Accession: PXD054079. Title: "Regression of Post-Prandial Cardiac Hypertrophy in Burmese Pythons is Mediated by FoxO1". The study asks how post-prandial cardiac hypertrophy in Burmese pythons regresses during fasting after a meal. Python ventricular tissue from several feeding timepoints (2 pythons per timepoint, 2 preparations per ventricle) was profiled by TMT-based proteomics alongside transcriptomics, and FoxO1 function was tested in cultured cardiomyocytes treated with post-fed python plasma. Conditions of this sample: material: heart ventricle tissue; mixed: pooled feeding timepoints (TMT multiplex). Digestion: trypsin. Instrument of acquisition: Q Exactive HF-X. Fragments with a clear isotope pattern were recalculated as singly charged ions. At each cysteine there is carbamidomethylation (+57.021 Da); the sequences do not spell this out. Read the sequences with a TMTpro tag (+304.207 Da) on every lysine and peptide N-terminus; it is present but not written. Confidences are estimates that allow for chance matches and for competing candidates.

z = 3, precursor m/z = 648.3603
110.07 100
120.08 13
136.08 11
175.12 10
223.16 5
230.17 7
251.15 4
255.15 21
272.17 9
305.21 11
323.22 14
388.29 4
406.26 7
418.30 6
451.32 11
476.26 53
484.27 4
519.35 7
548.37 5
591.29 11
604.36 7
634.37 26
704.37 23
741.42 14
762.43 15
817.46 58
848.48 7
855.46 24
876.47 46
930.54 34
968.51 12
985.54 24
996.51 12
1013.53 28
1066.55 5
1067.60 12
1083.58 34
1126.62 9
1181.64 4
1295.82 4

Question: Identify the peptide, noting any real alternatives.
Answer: TLDQNHLLLDGFPR
Certainty: secure

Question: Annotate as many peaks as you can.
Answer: 110.07 imm. H | 120.08 imm. F | 175.12 y1 | 223.16 int(HL-CO) | 251.15 int(HL) | 255.15 y2-NH3 | 272.17 y2 | 305.21 whole tag | 406.26 b1 | 476.26 y4 | 519.35 b2 | 591.29 y5 | 634.37 b3 | 704.37 y6 | 762.43 b4 | 817.46 y7 | 848.48 a5 | 876.47 b5 | 930.54 y8 | 985.54 a6 | 996.51 b6-NH3 | 1013.53 b6 | 1067.60 y9 | 1126.62 b7 | 1181.64 y10

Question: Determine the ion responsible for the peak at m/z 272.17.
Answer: The peak at m/z 272.17 comes from y2, that is, the last 2 residues (PR), charge 1+.

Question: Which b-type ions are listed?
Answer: b1, b2, b3, b4, b5, b6 and b7.